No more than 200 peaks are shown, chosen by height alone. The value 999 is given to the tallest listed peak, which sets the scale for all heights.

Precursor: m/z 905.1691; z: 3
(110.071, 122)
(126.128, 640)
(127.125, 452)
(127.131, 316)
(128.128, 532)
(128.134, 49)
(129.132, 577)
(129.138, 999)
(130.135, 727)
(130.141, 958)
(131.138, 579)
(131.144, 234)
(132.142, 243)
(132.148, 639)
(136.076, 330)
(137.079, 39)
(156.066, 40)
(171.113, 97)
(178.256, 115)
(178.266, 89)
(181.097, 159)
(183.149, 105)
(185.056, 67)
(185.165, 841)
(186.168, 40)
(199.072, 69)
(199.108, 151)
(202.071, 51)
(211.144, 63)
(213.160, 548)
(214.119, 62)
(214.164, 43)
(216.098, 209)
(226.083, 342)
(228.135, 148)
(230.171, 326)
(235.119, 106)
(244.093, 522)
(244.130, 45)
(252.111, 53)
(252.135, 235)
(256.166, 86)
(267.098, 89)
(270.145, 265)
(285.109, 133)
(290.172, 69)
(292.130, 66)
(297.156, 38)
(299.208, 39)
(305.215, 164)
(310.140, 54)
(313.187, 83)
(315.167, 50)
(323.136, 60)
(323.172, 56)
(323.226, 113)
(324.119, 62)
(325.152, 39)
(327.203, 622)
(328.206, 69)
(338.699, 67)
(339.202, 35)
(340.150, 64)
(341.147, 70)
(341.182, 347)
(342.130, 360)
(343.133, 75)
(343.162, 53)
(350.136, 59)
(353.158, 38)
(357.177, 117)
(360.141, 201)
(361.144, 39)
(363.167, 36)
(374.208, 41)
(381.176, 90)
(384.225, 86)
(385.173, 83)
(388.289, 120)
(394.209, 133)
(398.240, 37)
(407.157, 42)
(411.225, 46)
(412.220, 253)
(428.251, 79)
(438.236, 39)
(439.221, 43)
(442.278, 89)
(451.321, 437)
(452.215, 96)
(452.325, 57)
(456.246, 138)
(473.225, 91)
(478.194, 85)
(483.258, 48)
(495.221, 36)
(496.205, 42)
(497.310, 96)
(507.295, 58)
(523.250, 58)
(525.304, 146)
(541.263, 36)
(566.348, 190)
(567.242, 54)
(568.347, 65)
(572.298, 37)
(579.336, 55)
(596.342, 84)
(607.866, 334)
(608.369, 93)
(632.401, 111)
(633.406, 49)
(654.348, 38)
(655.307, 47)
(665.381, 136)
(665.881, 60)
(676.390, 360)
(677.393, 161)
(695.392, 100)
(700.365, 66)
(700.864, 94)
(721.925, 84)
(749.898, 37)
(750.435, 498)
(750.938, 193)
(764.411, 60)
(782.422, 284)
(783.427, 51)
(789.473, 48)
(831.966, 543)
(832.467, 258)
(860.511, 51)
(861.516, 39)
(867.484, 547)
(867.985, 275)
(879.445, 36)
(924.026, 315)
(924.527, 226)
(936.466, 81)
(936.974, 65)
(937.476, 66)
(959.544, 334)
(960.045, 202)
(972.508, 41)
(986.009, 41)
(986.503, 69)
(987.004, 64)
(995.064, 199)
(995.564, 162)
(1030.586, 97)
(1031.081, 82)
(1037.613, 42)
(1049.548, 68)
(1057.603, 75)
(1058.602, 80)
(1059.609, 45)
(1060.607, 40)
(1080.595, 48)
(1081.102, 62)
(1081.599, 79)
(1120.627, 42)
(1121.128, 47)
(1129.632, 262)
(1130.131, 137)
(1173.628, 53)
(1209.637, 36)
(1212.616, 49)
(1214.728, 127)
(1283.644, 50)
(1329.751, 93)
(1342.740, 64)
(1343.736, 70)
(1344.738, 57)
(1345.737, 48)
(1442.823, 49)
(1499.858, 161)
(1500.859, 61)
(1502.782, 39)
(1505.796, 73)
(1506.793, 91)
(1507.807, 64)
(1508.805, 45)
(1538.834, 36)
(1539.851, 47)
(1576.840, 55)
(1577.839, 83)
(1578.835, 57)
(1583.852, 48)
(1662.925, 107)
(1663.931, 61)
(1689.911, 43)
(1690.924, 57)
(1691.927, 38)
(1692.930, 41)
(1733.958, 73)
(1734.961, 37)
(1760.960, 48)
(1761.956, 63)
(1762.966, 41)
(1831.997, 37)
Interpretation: VINEPTAAALAYGLDK(tmtpro)SEDK(tmtpro) (confident, 99%)
Mass error: +0.9 ppm
Matched intensity: 71%
Cleavages seen: 17 of 19
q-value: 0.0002
Protein: Stress-70 protein, mitochondrial (Hspa9, P38647)
Residues: 219-238
Organism: Mus musculus
Residues whose order the peaks leave open: V1-I2, P5-T6
Annotation: 126.128 -> reporter ion; 127.125 -> reporter ion; 127.131 -> reporter ion; 128.128 -> reporter ion; 128.134 -> reporter ion; 129.132 -> reporter ion; 129.138 -> reporter ion; 130.135 -> reporter ion; 130.141 -> reporter ion; 131.138 -> reporter ion; 131.144 -> reporter ion; 132.142 -> reporter ion; 132.148 -> reporter ion; 136.076 -> imm(Y); 137.079 -> imm(Y) 13C; 171.113 -> GL internal; 181.097 -> PT-H2O internal; 185.165 -> a2+; 186.168 -> a2+ 13C; 199.108 -> PT internal; 213.160 -> b2+; 214.119 -> AAA internal; 214.164 -> b2+ 13C; 216.098 -> NE-CO internal; 226.083 -> NE-H2O internal; 228.135 -> IN internal; 244.093 -> NE internal; 244.130 -> TAA internal; 252.135 -> PTA-H2O internal; 256.166 -> AAL internal; 270.145 -> PTA internal; 292.130 -> AYG internal; 299.208 -> a3+; 305.215 -> tag ion; 315.167 -> TAAA internal; 323.136 -> NEP-H2O internal; 327.203 -> b3+; 328.206 -> b3+ 13C; 341.147 -> NEP internal; 341.182 -> PTAA internal; 357.177 -> INE internal; 412.220 -> PTAAA internal; 428.251 -> a4+; 438.236 -> b4-H2O+; 439.221 -> b4-NH3+; 451.321 -> y1+; 452.325 -> y1+ 13C; 456.246 -> b4+; 525.304 -> PTAAAL internal; 566.348 -> y2+; 607.866 -> y5++; 608.369 -> y5++ 13C; 654.348 -> b6+; 665.381 -> y6++; 665.881 -> y6++ 13C; 695.392 -> y3+; 721.925 -> y7++; 750.435 -> y8++; 750.938 -> y8++ 13C; 764.411 -> y4-H2O+; 782.422 -> y4+; 783.427 -> y4+ 13C; 831.966 -> y9++; 832.467 -> y9++ 13C; 867.484 -> y10++; 867.985 -> y10++ 13C; 924.026 -> y11++; 924.527 -> y11++ 13C; 959.544 -> y12++; 960.045 -> y12++ 13C; 995.064 -> y13++; 995.564 -> y13++ 13C; 1030.586 -> y14++; 1031.081 -> y14++ 13C; 1120.627 -> y16-H2O++; 1121.128 -> y16-H2O++ 13C; 1129.632 -> y16++; 1130.131 -> y16++ 13C; 1214.728 -> y5+; 1329.751 -> y6+; 1499.858 -> y8+; 1500.859 -> y8+ 13C; 1662.925 -> y9+; 1663.931 -> y9+ 13C; 1733.958 -> y10+; 1734.961 -> y10+ 13C

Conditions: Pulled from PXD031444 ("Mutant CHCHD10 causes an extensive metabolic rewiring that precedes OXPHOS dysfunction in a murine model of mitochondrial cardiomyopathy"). Source species: Mus musculus. Sample conditions: material: heart. The enzyme used for digestion was trypsin. Spectra were recorded on Orbitrap Fusion Lumos using HCD fragmentation.